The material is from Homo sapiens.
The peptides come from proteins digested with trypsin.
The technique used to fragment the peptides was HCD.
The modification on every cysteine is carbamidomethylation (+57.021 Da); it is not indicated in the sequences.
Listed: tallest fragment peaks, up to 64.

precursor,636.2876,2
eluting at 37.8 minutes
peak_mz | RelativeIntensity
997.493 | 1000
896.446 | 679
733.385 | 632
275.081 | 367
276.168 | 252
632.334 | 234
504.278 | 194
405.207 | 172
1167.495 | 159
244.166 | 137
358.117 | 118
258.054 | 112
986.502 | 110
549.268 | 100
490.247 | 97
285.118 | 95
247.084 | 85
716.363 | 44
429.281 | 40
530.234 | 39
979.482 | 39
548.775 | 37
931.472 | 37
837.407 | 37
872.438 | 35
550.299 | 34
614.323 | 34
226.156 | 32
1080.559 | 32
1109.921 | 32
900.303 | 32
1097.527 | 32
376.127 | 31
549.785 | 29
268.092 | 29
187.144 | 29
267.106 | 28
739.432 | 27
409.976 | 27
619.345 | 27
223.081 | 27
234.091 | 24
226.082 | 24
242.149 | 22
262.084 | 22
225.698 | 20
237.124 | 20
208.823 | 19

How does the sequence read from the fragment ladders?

Taking the precursor at m/z 636.2876 with its charge of 2+, we get a neutral mass of 1270.561 Da.

Beginning at water plus a proton (19.018), read the y ions from the C-terminus:
y2 276.168: +257.150 = a gap that could be E + K, or R + T
y3 405.207: +129.039 = tentatively E
y4 504.278: +99.071 = V
y5 632.334: +128.056 = Q
y6 733.385: +101.051 = T
y7 896.446: +163.061 = Y
y8 997.493: +101.047 = T
MH+ - last y ion: 274.07 = a gap that could be C(+57.02) + N

From a start of one proton (1.007), the b ions read from the N-terminal end:
b2 275.081: +274.074 = a gap that could be C(+57.02) + N
b3 376.127: +101.046 = T

From these steps alone: [274.074]TYTQV[129.039][257.150].

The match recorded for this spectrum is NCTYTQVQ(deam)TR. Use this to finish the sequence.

NC(cam) accounts for the 274.074 gap (calc. 274.074).
Q(deam) accounts for the 129.039 gap (calc. 129.043).
TR accounts for the 257.150 gap (calc. 257.149).
Calculated mass 1270.561 Da; observed 1270.561 Da.

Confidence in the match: confident, 99%
Annotation: 997.493 (y8) | 896.446 (y7) | 733.385 (y6) | 275.081 (b2) | 276.168 (y2) | 632.334 (y5) | 504.278 (y4) | 405.207 (y3) | 358.117 (b3-18) | 258.054 (b2-17) | 490.247 (y8-18^2+) | 247.084 (a2) | 716.363 (y6-17) | 979.482 (y8-18) | 614.323 (y5-18) | 376.127 (b3) | 234.091 (int CT-28) | 262.084 (int CT)